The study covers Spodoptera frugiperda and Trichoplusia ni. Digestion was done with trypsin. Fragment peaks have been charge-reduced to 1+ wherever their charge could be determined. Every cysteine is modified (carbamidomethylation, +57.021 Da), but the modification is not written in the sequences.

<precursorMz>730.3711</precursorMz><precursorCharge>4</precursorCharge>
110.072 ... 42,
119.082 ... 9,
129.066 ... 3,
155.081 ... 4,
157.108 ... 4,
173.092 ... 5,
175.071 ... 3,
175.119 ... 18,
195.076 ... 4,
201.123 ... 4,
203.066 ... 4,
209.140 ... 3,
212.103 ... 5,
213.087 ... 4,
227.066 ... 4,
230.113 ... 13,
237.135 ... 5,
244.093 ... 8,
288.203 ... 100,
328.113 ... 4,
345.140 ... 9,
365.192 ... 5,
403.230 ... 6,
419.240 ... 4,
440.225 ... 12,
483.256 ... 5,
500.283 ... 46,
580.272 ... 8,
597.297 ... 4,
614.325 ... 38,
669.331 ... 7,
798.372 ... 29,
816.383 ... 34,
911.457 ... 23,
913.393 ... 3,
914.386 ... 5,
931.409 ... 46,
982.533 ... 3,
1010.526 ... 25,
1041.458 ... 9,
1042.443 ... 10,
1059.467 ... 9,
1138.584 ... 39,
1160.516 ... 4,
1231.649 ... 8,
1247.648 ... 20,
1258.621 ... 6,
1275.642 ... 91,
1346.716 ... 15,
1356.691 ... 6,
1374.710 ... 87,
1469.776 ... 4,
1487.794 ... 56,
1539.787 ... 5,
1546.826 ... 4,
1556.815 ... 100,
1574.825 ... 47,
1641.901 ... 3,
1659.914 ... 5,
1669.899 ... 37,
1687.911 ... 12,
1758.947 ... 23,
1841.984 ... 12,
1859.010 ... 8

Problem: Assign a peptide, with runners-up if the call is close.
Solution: RPADTQELVQHVLSLATQDSDNPDLR
ID confidence: confident, 99%

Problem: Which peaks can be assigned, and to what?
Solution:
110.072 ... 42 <imm. H>,
119.082 ... 9 <?>,
129.066 ... 3 <?>,
155.081 ... 4 <internal AT-H2O>,
157.108 ... 4 <y1-H2O>,
173.092 ... 5 <internal AT>,
175.071 ... 3 <internal DS-CO>,
175.119 ... 18 <y1>,
195.076 ... 4 <?>,
201.123 ... 4 <internal LS>,
203.066 ... 4 <internal DS>,
209.140 ... 3 <?>,
212.103 ... 5 <b4-NH3++>,
213.087 ... 4 <internal PD>,
227.066 ... 4 <?>,
230.113 ... 13 <internal TQ>,
237.135 ... 5 <b2-NH3>,
244.093 ... 8 <internal QD>,
288.203 ... 100 <y2>,
328.113 ... 4 <?>,
345.140 ... 9 <internal DTQ>,
365.192 ... 5 <internal VQH>,
403.230 ... 6 <y3>,
419.240 ... 4 <?>,
440.225 ... 12 <b4>,
483.256 ... 5 <y4-NH3>,
500.283 ... 46 <y4>,
580.272 ... 8 <?>,
597.297 ... 4 <y5-NH3>,
614.325 ... 38 <y5>,
669.331 ... 7 <b6>,
798.372 ... 29 <b7>,
816.383 ... 34 <y7>,
911.457 ... 23 <b8>,
913.393 ... 3 <y8-H2O>,
914.386 ... 5 <y8-NH3>,
931.409 ... 46 <y8>,
982.533 ... 3 <a9>,
1010.526 ... 25 <b9>,
1041.458 ... 9 <y9-H2O>,
1042.443 ... 10 <y9-NH3>,
1059.467 ... 9 <y9>,
1138.584 ... 39 <b10>,
1160.516 ... 4 <y10>,
1231.649 ... 8 <?>,
1247.648 ... 20 <a11>,
1258.621 ... 6 <b23++>,
1275.642 ... 91 <b11>,
1346.716 ... 15 <a12>,
1356.691 ... 6 <b12-H2O>,
1374.710 ... 87 <b12>,
1469.776 ... 4 <b13-H2O>,
1487.794 ... 56 <b13>,
1539.787 ... 5 <?>,
1546.826 ... 4 <a14>,
1556.815 ... 100 <b14-H2O>,
1574.825 ... 47 <b14>,
1641.901 ... 3 <?>,
1659.914 ... 5 <a15>,
1669.899 ... 37 <b15-H2O>,
1687.911 ... 12 <b15>,
1758.947 ... 23 <b16>,
1841.984 ... 12 <b17-H2O>,
1859.010 ... 8 <?>